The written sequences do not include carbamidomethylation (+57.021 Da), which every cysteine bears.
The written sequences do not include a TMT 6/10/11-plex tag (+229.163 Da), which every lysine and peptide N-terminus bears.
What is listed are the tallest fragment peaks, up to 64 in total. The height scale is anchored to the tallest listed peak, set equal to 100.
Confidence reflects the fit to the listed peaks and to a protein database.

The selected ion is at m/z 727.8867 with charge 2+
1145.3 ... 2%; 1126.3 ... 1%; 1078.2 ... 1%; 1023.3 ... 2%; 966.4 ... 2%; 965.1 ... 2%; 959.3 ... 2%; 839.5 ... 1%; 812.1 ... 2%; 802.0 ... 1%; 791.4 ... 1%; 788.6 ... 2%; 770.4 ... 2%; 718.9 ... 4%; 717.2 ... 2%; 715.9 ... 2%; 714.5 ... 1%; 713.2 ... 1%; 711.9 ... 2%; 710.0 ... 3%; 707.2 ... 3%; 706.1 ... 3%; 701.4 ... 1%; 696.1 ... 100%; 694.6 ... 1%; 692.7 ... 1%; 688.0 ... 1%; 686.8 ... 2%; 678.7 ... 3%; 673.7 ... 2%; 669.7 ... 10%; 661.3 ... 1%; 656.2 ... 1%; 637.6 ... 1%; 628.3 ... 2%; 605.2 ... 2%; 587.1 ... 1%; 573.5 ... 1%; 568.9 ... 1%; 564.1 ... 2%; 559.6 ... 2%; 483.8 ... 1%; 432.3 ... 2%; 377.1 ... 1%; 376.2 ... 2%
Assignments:
mz,ion
706.1,b4-18
696.1,a4
718.9,p-18^2+
Call: M[Oxidation]LFSAVEWAR (prob. 0.90)
PTMs: oxidation on M1; Molecular formula: C64[13C]4H104N15[15N]O17S; Theoretical neutral mass: 1453.7591 Da; Precursor error: -0.1 ppm; Share of listed intensity explained: 58%; Backbone bonds with an ion: 0 of 9; Species: Homo sapiens; Residues whose order the peaks leave open: M1-R10

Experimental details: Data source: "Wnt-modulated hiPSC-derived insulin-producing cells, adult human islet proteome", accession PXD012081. The sample under study is from Homo sapiens. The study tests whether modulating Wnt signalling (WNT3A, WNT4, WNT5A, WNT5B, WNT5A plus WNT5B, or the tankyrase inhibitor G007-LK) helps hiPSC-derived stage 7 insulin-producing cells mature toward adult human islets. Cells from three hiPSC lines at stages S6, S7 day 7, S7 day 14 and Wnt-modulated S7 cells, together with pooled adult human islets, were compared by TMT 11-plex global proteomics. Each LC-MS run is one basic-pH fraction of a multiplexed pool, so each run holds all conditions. For digestion, trypsin was used. The spectra come from Orbitrap Fusion, and fragmentation was by CID. Fragment tolerance: 0.5 m/z.